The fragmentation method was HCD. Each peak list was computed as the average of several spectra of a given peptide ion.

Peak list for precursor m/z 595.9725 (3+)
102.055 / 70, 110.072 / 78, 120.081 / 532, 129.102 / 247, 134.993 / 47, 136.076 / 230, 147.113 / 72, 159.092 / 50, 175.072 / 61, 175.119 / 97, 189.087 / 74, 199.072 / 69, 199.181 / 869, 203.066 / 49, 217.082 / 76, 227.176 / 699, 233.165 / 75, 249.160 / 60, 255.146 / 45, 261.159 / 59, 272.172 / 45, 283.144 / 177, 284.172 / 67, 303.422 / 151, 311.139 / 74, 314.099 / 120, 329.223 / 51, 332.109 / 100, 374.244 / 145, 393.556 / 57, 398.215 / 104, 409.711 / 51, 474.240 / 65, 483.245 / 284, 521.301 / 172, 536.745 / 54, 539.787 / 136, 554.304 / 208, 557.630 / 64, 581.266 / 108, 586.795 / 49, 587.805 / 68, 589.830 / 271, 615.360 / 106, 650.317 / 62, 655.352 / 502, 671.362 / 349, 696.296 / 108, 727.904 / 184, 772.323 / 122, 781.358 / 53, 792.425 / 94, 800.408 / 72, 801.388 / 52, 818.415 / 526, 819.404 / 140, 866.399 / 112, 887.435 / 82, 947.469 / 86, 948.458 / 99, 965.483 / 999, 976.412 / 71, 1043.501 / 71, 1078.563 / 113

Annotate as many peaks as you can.
imm. E (102.055); imm. H (110.072); imm. F (120.081); imm. Y (136.076); a2 (175.072); y1 (175.119); b2 (203.066); y2-NH3 (255.146); y2 (272.172); b3-H2O (314.099); b3 (332.109); y9^2 (521.301); b9^2 (536.745); y14^3 (557.630); y10^2 (589.830); y5 (615.360); y11^2 (671.362); y12^2 (727.904); y13^2 (792.425)

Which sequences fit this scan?
DSELYHGNRVPFVPR [99%]